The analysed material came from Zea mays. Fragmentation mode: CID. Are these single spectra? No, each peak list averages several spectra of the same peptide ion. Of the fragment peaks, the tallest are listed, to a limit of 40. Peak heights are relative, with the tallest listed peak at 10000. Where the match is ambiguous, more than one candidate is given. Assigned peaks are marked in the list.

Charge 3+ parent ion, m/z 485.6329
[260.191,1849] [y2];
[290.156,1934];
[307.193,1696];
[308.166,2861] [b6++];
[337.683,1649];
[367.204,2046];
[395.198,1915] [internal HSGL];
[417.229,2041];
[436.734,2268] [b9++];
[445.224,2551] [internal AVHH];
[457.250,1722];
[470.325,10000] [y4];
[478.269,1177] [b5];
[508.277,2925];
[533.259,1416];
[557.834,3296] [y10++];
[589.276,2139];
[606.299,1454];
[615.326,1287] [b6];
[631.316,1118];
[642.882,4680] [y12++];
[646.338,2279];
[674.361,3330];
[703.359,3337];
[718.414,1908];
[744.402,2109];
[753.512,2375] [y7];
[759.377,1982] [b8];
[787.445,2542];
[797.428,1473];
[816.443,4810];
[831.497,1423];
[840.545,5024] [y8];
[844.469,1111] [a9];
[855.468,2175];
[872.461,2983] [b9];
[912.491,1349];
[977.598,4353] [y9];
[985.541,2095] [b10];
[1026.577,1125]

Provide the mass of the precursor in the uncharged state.
The expression (m/z − 1.00728) × 3 evaluates to 1453.877 Da.

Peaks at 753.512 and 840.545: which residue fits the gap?
The step is 87.033; serine (S) has residue mass 87.032 and matches it.

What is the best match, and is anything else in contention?
1. GIAVHHSGLLPIIK (99%)

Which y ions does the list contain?
y2, y4, y7, y8, y9, y10 and y12.

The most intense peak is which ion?
The identity of the m/z 470.325 peak is y4: the last 4 residues (PIIK), charge 1+.